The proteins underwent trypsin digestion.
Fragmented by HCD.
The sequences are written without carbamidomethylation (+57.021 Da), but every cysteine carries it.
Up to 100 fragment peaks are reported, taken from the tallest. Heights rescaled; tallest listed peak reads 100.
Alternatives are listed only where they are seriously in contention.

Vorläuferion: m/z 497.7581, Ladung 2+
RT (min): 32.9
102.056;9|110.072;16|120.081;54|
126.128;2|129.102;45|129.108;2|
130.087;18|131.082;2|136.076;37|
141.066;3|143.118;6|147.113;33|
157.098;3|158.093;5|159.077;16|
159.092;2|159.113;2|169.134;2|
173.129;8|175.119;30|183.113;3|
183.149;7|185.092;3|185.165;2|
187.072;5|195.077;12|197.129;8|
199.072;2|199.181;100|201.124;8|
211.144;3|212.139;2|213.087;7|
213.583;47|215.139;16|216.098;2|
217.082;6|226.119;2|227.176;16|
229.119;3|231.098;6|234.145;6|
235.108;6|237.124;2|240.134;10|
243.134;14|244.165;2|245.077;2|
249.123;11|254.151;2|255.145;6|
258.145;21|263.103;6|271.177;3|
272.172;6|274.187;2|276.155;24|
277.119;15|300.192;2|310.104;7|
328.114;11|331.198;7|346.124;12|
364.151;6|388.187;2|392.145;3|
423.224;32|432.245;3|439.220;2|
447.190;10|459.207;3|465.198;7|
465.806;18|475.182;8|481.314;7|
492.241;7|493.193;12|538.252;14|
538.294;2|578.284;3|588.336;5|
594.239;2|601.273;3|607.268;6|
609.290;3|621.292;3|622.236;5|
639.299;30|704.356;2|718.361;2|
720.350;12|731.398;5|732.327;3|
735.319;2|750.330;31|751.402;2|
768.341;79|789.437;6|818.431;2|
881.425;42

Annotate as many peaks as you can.
- y1 +K, 147.113
- y2 +E, 276.155
- y3 +F, 423.224
- y4 +D, 538.252
- y5 +T, 639.299
- y6 +E, 768.341
- y7 +I, 881.425
- b2 +II, 227.176
- y1-18, 129.102
- y1-17, 130.087
- y2-18, 258.145
- y5-18, 621.292
- y6-18, 750.330
- a2, 199.181
- internal-TD-18, 199.072
- internal-ET-18, 213.087
- internal-IE-28, 215.139
- internal-TD, 217.082
- internal-ET, 231.098
- internal-DF-28, 235.108
- internal-IE, 243.134
- internal-FE-28, 249.123
- internal-DF, 263.103
- internal-FE, 277.119
- internal-ETD-18, 328.114
- internal-ETD, 346.124
- internal-TDF, 364.151
- internal-DFE, 392.145
- internal-IETD, 459.207
- internal-ETDF, 493.193
- immonium E, 102.056
- immonium F, 120.081

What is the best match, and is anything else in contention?
IIETDFEK
How sure: almost certain, 99%